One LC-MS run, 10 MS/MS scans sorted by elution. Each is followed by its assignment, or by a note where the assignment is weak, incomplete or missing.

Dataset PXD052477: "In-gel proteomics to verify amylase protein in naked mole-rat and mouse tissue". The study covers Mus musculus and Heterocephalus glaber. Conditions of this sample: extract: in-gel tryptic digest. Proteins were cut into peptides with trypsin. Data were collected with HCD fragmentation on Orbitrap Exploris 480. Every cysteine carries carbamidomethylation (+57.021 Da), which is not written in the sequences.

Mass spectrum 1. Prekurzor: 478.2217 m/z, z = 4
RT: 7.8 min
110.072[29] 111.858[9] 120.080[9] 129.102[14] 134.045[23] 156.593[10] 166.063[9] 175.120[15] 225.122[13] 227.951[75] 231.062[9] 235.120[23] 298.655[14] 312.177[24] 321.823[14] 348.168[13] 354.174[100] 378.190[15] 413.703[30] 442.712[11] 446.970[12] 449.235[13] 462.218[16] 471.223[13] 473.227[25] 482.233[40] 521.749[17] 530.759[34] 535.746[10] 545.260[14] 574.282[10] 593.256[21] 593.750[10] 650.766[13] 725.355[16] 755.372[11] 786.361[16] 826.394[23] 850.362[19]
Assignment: M[Oxidation]EKDKSDPHTEFHHR (prob. 0.99)
What each peak is: 110.07 H immonium; 120.08 F immonium; 156.59 y(2)++; 175.12 y(1); 225.12 y(3)++; 235.12 PH internal; 298.66 y(4)++; 312.18 y(2); 321.82 y(7)+++; 354.17 y(8)+++; 413.70 y(6)++; 449.24 y(3); 462.22 prec-CH4SO++++; 473.23 y(7)-H2O++; 482.23 y(7)++; 521.75 y(8)-H2O++; 530.76 y(8)++; 545.26 y(13)+++; 593.26 b(10)++; 725.36 y(5); 786.36 b(7)-CH4SO; 826.39 y(6); 850.36 b(7)

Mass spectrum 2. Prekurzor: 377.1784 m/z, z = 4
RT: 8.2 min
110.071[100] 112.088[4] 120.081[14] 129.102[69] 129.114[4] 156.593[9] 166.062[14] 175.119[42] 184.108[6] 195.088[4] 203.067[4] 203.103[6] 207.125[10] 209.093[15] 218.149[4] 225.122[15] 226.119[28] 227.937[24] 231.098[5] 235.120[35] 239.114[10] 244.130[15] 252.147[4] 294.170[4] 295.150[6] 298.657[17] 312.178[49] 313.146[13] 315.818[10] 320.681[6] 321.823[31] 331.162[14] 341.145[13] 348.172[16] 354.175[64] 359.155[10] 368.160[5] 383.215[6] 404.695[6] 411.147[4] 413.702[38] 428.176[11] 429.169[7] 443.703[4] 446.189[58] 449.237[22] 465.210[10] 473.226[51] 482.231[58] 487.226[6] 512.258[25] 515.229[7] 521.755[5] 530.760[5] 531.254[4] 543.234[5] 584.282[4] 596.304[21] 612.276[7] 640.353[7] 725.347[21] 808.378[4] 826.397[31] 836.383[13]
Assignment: DKSDPHTEFHHR (prob. 0.98)
What each peak is: 110.07 H immonium; 112.09 R-NH3 immonium; 120.08 F immonium; 129.11 R immonium; 156.59 y(2)++; 175.12 y(1); 203.07 SD internal; 203.10 TE-CO internal; 207.13 PH-CO internal; 225.12 y(3)++; 226.12 b(2)-H2O; 231.10 TE internal; 235.12 PH internal; 239.11 HT internal; 244.13 b(2); 294.17 y(2)-H2O; 295.15 y(2)-NH3; 298.66 y(4)++; 312.18 y(2); 321.82 y(7)+++; 331.16 b(3); 354.18 y(8)+++; 368.16 HTE internal; 404.70 y(6)-H2O++; 413.70 y(6)++; 428.18 b(4)-H2O; 446.19 b(4); 449.24 y(3); 465.21 PHTE internal; 473.23 y(7)-H2O++; 482.23 y(7)++; 515.23 HTEF internal; 521.76 y(8)-H2O++; 530.76 y(8)++; 596.30 y(4); 612.28 PHTEF internal; 725.35 y(5); 808.38 y(6)-H2O; 826.40 y(6)

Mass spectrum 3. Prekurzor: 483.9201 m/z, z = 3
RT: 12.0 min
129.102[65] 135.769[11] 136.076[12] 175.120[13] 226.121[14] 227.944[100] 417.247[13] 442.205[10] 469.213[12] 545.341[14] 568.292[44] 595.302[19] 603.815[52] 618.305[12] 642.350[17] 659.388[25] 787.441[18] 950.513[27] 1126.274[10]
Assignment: DKAGQYQNKELR (prob. 0.99)
What each peak is: 136.08 Y immonium; 175.12 y(1); 226.12 b(2)-H2O; 417.25 y(3); 545.34 y(4); 568.29 y(9)++; 595.30 y(10)-NH3++; 603.82 y(10)++; 642.35 y(5)-NH3; 659.39 y(5); 787.44 y(6); 950.51 y(7)

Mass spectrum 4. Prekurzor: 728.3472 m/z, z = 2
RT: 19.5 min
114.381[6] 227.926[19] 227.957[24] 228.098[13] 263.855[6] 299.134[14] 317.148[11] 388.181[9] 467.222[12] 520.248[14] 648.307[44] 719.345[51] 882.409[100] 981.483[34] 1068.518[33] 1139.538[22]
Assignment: ASSAASVYAGAGGSGSR (prob. 0.90)
What each peak is: 228.10 b(3)-H2O; 299.13 b(4)-H2O; 317.15 b(4); 388.18 b(5); 520.25 y(6); 648.31 y(8); 719.35 y(9); 882.41 y(10); 981.48 y(11); 1068.52 y(12); 1139.54 y(13)

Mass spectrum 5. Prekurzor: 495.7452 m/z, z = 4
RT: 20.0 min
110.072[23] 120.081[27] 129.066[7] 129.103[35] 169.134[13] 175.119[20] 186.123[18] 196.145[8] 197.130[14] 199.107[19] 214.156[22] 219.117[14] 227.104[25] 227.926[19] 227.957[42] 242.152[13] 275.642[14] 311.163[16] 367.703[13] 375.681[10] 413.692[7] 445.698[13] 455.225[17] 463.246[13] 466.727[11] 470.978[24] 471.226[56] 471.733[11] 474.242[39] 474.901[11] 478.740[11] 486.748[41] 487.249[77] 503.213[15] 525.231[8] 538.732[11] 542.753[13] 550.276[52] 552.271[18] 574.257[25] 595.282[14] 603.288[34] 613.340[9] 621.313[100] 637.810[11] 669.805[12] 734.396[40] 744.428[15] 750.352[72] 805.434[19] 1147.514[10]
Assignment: VPESTKAEM[Oxidation]DAAIASCKR (prob. 0.99)
What each peak is: 169.13 a(2); 175.12 y(1); 197.13 b(2); 199.11 PE-CO internal; 227.10 PE internal; 275.64 y(4)++; 311.16 y(5)++; 367.70 y(6)++; 463.25 y(3); 470.98 y(17)++++; 487.25 y(9)-H2O++; 550.28 y(4); 552.27 y(15)+++; 595.28 y(16)+++; 621.31 y(5); 637.81 y(12)-CH4SO++; 669.81 y(12)++; 734.40 y(6); 750.35 b(15)-H2O++; 805.43 y(7)

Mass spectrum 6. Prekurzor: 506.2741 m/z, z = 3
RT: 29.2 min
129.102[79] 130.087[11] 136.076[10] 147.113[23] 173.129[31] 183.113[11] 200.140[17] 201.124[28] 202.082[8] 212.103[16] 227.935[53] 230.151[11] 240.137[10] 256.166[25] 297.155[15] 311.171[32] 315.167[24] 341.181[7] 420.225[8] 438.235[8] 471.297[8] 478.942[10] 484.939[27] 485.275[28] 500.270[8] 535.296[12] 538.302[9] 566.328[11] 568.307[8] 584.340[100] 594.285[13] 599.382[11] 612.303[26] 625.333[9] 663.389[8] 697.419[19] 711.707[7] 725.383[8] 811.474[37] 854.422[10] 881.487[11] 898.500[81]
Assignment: [Gln->pyro-Glu]-QAAKTEIEKLQM[Oxidation]K (prob. 0.90)
What each peak is: 129.10 y(1)-H2O; 130.09 y(1)-NH3; 147.11 y(1); 230.15 y(2)-CH4SO; 471.30 y(4)-CH4SO; 484.94 prec-CH4SO+++; 485.28 prec-CH4SO+++ iso1; 500.27 prec-H2O+++; 535.30 y(4); 568.31 y(9)++; 594.29 b(6)-H2O; 612.30 b(6); 663.39 y(5); 725.38 b(7); 854.42 b(8)

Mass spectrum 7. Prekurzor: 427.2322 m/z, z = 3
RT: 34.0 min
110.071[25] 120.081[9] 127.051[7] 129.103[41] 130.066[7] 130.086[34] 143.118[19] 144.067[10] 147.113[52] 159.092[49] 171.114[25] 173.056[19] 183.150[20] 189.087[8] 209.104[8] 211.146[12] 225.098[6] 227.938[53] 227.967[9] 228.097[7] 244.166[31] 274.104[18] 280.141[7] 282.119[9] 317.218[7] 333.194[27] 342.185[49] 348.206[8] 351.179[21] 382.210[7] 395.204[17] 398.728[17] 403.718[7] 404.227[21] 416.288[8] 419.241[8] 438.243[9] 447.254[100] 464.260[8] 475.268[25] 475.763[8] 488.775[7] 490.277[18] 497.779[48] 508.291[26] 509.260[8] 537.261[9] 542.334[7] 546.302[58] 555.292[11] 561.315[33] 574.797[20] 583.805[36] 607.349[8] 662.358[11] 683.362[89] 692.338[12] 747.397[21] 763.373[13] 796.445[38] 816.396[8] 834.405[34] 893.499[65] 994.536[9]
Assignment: LGDTPLHAAAWK (prob. 0.99)
What each peak is: 110.07 H immonium; 129.10 y(1)-H2O; 130.09 y(1)-NH3; 143.12 a(2); 147.11 y(1); 159.09 W immonium; 171.11 b(2); 173.06 GD internal; 183.15 PL-CO internal; 209.10 HA internal; 211.15 PL internal; 274.10 GDT internal; 280.14 HAA internal; 333.19 y(2); 342.19 y(6)++; 348.21 PLH internal; 351.18 HAAA internal; 398.73 y(7)++; 404.23 y(3); 419.24 PLHA internal; 447.25 y(8)++; 475.27 y(4); 488.78 y(9)-H2O++; 490.28 PLHAA internal; 497.78 y(9)++; 546.30 y(5); 555.29 y(10)++; 561.32 PLHAAA internal; 574.80 y(11)-H2O++; 583.81 y(11)++; 683.36 y(6); 796.45 y(7); 893.50 y(8); 994.54 y(9)

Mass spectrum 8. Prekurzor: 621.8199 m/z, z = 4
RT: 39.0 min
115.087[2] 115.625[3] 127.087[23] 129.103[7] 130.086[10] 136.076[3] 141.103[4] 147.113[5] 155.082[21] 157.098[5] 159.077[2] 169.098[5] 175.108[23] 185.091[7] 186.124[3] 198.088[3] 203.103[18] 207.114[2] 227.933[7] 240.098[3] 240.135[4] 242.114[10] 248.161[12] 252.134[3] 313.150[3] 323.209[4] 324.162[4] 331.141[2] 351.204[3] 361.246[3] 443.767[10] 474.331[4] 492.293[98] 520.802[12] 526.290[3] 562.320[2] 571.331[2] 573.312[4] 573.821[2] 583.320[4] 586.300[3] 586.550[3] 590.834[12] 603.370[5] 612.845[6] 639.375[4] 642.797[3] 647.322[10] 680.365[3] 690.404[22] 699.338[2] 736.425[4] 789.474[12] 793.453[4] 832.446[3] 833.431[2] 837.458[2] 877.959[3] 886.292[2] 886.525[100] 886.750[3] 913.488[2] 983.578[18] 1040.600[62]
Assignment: AAPAAYNATDTHLEILGKPVM[Oxidation]ER (prob. 0.60); else another sequence or form (prob. 0.40)
What each peak is: 115.09 a(2); 136.08 Y immonium; 240.14 b(3); 324.16 y(5)++; 520.80 y(9)-H2O++; 583.32 y(5)-CH4SO; 586.30 y(21)++++; 586.55 y(21)++++ iso1; 647.32 y(5); 832.45 y(7); 877.96 y(15)++; 913.49 y(16)++; 1040.60 y(9)-H2O

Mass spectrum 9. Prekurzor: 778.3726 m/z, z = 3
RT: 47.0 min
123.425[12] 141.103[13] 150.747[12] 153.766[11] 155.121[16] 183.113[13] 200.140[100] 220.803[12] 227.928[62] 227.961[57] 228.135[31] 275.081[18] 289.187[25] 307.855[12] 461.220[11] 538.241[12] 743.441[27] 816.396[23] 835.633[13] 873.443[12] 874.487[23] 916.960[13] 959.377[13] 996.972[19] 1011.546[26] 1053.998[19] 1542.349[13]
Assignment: NINCSIEESFQHMGGVLQAAK (prob. 0.90)
What each peak is: 200.14 a(2); 228.14 b(2); 275.08 NC internal; 289.19 y(3); 743.44 y(8); 816.40 y(15)++; 874.49 y(9); 1011.55 y(10)

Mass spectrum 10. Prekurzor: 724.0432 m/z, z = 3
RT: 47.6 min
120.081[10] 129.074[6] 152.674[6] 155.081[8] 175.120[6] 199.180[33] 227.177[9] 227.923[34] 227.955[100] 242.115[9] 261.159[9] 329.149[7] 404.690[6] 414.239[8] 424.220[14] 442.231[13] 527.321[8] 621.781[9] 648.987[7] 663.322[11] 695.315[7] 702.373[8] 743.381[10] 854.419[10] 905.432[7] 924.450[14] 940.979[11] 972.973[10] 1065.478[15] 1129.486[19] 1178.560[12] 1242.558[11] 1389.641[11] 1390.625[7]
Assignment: ILPGSSILFLCDM[Oxidation]QEKFR (prob. 0.90)
What each peak is: 120.08 F immonium; 175.12 y(1); 199.18 a(2); 227.18 b(2); 242.12 PGS internal; 442.23 PGSSI internal; 621.78 y(9)++; 663.32 y(10)-CH4SO++; 695.32 y(10)++; 854.42 y(6); 1065.48 y(8)-CH4SO; 1129.49 y(8); 1178.56 y(9)-CH4SO; 1242.56 y(9); 1389.64 y(10)